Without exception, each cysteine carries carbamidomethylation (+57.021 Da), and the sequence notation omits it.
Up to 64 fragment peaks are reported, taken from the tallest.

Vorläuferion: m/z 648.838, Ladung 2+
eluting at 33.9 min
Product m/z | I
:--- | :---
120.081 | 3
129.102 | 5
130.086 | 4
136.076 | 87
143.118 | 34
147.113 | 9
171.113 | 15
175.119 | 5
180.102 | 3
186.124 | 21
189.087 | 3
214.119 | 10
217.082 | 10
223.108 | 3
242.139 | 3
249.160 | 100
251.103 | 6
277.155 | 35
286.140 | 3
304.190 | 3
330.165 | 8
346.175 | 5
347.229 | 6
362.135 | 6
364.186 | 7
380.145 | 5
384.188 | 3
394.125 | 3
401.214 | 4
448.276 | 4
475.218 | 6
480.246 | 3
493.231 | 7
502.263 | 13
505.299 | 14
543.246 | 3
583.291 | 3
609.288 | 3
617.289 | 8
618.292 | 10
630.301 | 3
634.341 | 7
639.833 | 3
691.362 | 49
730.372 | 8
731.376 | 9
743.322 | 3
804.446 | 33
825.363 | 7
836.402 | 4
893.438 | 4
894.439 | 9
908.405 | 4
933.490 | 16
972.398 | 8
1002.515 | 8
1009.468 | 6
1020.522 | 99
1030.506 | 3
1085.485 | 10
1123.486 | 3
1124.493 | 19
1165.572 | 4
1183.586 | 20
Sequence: IYSELGEGTSIK (almost certain, 99%)
Calculated mass: 1295.6609 Da; Backbone bonds with an ion: 10 of 11; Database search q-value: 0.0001; Protein: histidine kinase (slr6001, Q6YS03); Species: Synechocystis sp.; Precursor neutral mass: 1295.661 Da; Order not fixed by the main ion series: S10-I11
Identified fragments:
249.16	a2
1020.52	y10
136.08	imm Y
691.36	y7
277.16	b2
804.45	y8
1183.59	y11
933.49	y9
505.30	y5
217.08	internal SE
147.11	y1
330.17	internal SEL
1002.52	y10-H2O
364.19	b3
634.34	y6
493.23	b4
362.14	internal YSE-H2O
475.22	b4-H2O
251.10	internal YS
347.23	y3
380.15	internal YSE
129.10	y1-H2O
346.18	b3-H2O
130.09	y1-NH3
448.28	y4
1165.57	y11-H2O
223.11	internal YS-CO
639.83	prec-H2O++
189.09	internal TS
583.29	y11-H2O++
Further peaks fit a co-eluting peptide: AVDDYIDTPER, charge 2, m/z 647.30; its peaks: b2 171.11, y1 175.12, b3 286.14, y3 401.21, y4 502.26, y5 617.29, y6 730.37, y7 893.44, y9 1123.49

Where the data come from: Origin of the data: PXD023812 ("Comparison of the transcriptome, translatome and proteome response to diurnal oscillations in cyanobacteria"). The sample material stems from Synechocystis sp. PCC 6803 substr. GT-I. The study asks why oscillating transcription under day-night cycles does not translate into oscillating protein levels in cyanobacteria. Synechocystis sp. PCC 6803 was grown in a turbidostat photobioreactor under an artificial sinusoidal day-night light regime and sampled at five diurnal time points in duplicate. The runs are the shotgun proteomics layer of a transcriptome, translatome and proteome comparison. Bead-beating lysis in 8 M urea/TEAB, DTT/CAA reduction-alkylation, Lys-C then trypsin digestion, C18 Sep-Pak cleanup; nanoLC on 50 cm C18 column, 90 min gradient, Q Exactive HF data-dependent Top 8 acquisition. Conditions of this sample: strain: PCC 6803 substrain GT-I; material: cells; medium: BG-11; setting: turbidostat photobioreactor, artificial day-night light regime, 7% CO2. Digested with trypsin. The peptide ions were fragmented by HCD; the mass spectrometer was Q Exactive HF.